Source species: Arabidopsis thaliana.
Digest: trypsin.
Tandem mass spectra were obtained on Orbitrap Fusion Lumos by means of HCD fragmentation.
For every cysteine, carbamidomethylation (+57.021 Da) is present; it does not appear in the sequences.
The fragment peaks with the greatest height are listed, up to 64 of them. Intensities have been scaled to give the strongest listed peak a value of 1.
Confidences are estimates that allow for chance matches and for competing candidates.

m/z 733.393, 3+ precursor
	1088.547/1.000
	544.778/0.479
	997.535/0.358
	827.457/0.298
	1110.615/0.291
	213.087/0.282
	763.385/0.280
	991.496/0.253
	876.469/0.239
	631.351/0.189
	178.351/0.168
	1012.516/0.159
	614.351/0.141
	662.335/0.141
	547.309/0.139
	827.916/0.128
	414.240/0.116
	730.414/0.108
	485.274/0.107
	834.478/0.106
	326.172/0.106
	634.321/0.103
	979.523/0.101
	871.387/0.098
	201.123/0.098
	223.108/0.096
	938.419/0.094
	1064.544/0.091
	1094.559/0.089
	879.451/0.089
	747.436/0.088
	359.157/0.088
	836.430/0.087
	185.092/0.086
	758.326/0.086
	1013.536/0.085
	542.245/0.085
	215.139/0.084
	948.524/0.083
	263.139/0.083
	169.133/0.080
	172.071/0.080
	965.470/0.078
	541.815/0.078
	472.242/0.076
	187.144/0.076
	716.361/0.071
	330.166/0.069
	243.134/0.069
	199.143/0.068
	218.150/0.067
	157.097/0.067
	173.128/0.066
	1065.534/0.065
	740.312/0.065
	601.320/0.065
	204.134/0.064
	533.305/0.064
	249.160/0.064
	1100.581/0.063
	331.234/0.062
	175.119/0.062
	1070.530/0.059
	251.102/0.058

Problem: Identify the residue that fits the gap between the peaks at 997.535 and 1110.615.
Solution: Here the gap is 113.080, a match for leucine or isoleucine (L/I) with its residue mass of 113.084.

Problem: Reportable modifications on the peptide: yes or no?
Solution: No, none to report.

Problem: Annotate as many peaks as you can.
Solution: 218.150: y2 +AK; 331.234: y3 +L; 547.309: y5 +SE; 662.335: y6 +D; 763.385: y7 +T; 876.469: y8 +L; 991.496: y9 +D; 1088.547: y10 +P; 544.778: y10++; 601.320: y11++ +L; 533.305: b4; 747.436: b6 +TL; 834.478: b7 +S; 997.535: b8 +Y; 1110.615: b9 +L; 201.123: y2-NH3; 1070.530: y10-H2O; 730.414: b6-NH3; 979.523: b8-H2O; 185.092: int. PD-CO; 187.144: int. TL-CO; 213.087: int. PD; 215.139: int. TL; 223.108: int. SY-CO; 243.134: int. EL; 251.102: int. SY; 326.172: int. LPD; 330.166: int. DLT; 542.245: int. PDLTD

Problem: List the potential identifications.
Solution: KKFETLSYLPDLTDSELAK - 0.99

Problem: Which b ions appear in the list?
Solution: b4, b6, b7, b8 and b9.

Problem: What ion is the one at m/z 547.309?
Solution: You are looking at y5 at m/z 547.309, which corresponds to the last 5 residues (SELAK), charge 1+.

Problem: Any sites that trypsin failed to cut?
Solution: 2 missed, following K1 and K2.

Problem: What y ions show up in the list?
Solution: y2, y3, y5, y6, y7, y8, y9, y10 and y11.